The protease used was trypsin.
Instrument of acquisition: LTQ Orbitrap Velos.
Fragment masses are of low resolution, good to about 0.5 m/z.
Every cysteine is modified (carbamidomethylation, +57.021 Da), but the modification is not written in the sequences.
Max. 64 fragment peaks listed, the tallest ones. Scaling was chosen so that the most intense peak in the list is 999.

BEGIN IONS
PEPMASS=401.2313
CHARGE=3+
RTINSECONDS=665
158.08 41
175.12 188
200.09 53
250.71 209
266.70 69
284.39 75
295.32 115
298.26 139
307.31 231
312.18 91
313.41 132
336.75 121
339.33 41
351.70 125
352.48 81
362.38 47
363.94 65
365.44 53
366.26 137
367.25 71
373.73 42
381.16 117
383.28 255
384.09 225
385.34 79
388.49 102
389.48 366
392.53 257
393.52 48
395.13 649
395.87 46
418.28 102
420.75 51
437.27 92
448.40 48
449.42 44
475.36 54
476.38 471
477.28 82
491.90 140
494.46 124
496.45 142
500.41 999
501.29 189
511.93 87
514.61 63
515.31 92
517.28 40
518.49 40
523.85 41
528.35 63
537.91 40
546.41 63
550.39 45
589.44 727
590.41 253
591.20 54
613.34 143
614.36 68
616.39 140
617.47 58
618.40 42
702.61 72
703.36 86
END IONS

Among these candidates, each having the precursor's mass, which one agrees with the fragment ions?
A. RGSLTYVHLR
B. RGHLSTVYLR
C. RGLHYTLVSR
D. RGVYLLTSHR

Option D: RGVYLLTSHR. Matched b and y ions per candidate: 8 for A, 4 for B, 4 for C and 16 for D.

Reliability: 99%
Peaks accounted for: 175.12 [y1]; 312.18 [y2]; 500.41 [y4]; 250.71 [y4²⁺]; 613.34 [y5]; 307.31 [y5²⁺]; 363.94 [y6²⁺]; 313.41 [b3]; 476.38 [b4]; 589.44 [b5]; 702.61 [b6]; 351.70 [b6²⁺]; 477.28 [b4 13C]; 501.29 [y4 13C]; 590.41 [b5 13C]; 614.36 [y5 13C]